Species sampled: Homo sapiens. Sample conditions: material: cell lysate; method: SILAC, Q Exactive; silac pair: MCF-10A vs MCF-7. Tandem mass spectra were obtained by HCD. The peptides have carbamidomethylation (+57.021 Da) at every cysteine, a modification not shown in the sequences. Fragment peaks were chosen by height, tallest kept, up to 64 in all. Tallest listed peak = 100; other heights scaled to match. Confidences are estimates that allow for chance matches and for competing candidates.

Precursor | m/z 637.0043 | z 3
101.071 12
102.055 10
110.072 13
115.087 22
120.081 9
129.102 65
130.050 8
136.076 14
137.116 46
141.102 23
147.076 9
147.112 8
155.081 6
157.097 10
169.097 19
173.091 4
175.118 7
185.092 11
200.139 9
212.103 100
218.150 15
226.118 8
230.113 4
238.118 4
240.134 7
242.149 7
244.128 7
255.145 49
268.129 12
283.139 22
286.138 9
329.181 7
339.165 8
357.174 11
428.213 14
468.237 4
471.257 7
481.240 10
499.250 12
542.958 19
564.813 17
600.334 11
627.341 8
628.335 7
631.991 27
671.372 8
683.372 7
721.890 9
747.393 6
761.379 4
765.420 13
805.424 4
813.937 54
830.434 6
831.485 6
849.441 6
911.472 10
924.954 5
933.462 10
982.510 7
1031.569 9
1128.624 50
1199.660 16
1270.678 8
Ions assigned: y1 +K = 147.112, y2 +A = 218.150, y7 = 831.485, y9 +AE = 1031.569, y10 +P = 1128.624, y10^2 = 564.813, y11 +A = 1199.660, y11^2 = 600.334, y13^2 +AA = 671.372, y14^2 +T = 721.890, y16^2 +PS = 813.937, b3 +GGP = 212.103, b4 +A = 283.139, y1-H2O = 129.102, y2-H2O = 200.139, y3-H2O = 329.181, y12-NH3^2 = 627.341, y16-NH3^2 = 805.424, a4 = 255.145, internal GPA = 226.118, internal AAP = 240.134, internal TAA = 244.128, internal PST-H2O = 268.129, internal PST = 286.138, internal APST = 357.174, internal PSTAA = 428.213, internal PSTAAA = 499.250, internal PAEEKK = 683.372, imm(E) = 102.055
Interpretation: GGPAPSTAAAPAEEKKVEAK, firm, 99%
Monoisotopic mass: 1907.9953 Da; Error: -2.2 ppm; Share of listed intensity explained: 60%; Backbone bonds with an ion: 10 of 19; Species: Homo sapiens; Measured neutral mass: 1907.991 Da